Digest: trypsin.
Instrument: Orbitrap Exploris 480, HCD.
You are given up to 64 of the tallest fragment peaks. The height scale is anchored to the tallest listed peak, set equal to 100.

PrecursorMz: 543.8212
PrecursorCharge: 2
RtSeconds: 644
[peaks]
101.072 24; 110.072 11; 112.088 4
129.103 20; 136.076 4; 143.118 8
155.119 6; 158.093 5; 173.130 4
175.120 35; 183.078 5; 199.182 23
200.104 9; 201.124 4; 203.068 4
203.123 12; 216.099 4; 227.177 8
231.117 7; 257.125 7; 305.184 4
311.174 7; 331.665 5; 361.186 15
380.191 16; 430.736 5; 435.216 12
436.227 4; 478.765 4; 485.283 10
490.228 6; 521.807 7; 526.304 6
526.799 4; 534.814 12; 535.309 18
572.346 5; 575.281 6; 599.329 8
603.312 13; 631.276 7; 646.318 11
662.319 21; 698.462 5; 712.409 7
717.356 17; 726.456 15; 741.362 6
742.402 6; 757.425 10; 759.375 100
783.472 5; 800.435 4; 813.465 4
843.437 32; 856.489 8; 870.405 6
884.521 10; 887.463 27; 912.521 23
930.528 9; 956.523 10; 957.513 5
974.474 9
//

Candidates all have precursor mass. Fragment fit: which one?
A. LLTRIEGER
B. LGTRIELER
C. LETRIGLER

Chosen: A (LLTRIEGER). b and y ions matched in the spectrum: 9 for A, 3 for B and 3 for C.

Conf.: 99%
Interpreted peaks: 112.088 = Imm-R-NH3, 158.093 = y1-NH3, 175.120 = y1, 199.182 = a2, 227.177 = b2, 361.186 = y3, 430.736 = y7 2+, 478.765 = y8-NH3 2+, 490.228 = y4, 534.814 = precursor-H2O 2+, 535.309 = precursor-NH3 2+, 603.312 = y5, 698.462 = a6, 726.456 = b6, 783.472 = b7, 843.437 = y7-NH3, 884.521 = a8, 912.521 = b8, 956.523 = y8-NH3
Probable second peptide in the scan: AQGLAAAEAER (2+), giving 200.104 = b2, 257.125 = b3, 575.281 = y5, 646.318 = y6, 717.356 = y7, 887.463 = y9